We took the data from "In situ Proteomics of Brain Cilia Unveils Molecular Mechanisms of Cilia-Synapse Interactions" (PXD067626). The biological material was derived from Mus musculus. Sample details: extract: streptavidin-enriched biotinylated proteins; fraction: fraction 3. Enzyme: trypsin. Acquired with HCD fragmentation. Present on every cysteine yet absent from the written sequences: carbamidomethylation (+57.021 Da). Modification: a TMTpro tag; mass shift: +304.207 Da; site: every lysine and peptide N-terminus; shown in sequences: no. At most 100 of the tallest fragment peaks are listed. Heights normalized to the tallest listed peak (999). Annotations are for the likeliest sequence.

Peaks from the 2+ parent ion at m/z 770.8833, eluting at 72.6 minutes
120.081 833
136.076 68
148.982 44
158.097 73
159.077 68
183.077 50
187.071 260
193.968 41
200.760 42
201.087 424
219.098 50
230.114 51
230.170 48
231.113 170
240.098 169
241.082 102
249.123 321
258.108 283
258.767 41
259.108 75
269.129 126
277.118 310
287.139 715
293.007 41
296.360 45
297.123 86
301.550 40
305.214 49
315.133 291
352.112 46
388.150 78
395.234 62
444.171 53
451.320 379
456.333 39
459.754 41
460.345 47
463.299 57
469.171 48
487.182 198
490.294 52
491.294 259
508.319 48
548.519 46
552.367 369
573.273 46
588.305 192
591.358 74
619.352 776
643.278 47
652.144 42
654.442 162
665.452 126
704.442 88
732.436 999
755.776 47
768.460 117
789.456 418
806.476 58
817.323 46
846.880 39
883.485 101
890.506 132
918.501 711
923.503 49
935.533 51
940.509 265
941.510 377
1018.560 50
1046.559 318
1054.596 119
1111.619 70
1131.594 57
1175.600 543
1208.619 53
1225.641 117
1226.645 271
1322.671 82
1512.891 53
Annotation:
- y2 +EA, 219.098
- b1 +W, 491.294
- b2 +Q, 619.352
- b3 +I, 732.436
- b4 +G, 789.456
- b5 +E, 918.501
- b6 +Q, 1046.559
- b7 +E, 1175.600
- b8 +F, 1322.671
- y2-H2O, 201.087
- a1, 463.299
- a2, 591.358
- a3, 704.442
- a5, 890.506
- a6, 1018.560
- int(GE-CO), 159.077
- int(GE), 187.071
- int(EQ-CO), 230.114
- int(EQ-H2O), 240.098
- int(EF-CO), 249.123
- int(EQ), 258.108
- int(EF-H2O), 259.108
- int(EF), 277.118
- int(GEQ), 315.133
- int(GEQE), 444.171
- imm F, 120.081
- intact tag, 305.214
Call: WQIGEQEFEA (high, 99%)
Elemental formula: C64[13C]7H102N14[15N]2O22
Calculated mass: 1539.7530 Da
Precursor mass error: -0.6 ppm
Share of listed intensity explained: 58%
Bond coverage: 8 of 9
Species: Mus musculus
Neutral mass: 1539.752 Da